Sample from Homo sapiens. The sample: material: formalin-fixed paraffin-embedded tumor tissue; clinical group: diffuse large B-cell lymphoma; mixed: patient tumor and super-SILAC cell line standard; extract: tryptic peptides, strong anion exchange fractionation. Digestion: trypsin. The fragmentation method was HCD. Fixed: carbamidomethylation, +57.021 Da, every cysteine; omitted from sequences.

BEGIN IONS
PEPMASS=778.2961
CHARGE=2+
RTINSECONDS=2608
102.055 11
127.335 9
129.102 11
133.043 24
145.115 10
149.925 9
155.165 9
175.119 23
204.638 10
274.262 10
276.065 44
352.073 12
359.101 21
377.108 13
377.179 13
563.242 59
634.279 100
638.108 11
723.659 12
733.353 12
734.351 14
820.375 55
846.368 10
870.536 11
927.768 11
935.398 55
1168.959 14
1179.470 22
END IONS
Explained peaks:
102.055	imm(E)
133.043	imm(C(cam))
175.119	y1
276.065	int CD
359.101	b3-H2O
377.108	b3
377.179	y3
563.242	y5
634.279	y6
733.353	y7
820.375	y8
935.398	y9
1179.470	y11
Suggested sequence: DTCDEDSVAGESDR
Est. probability: 98%
Alternatives: none
PTMs: only the fixed ones
Chemical formula: C57H90N18O31S
Theoretical neutral mass: 1554.5740 Da
Mass error: +2.3 ppm
Matched intensity: 74%
Bonds covered: 8 of 13
Source protein: BCL11 transcription factor A (BCL11A, Q9H165)
Residues: 583-596
Organism: Homo sapiens
Order taken from the database: D1-C3, D4-E5, G10-E11, S12-D13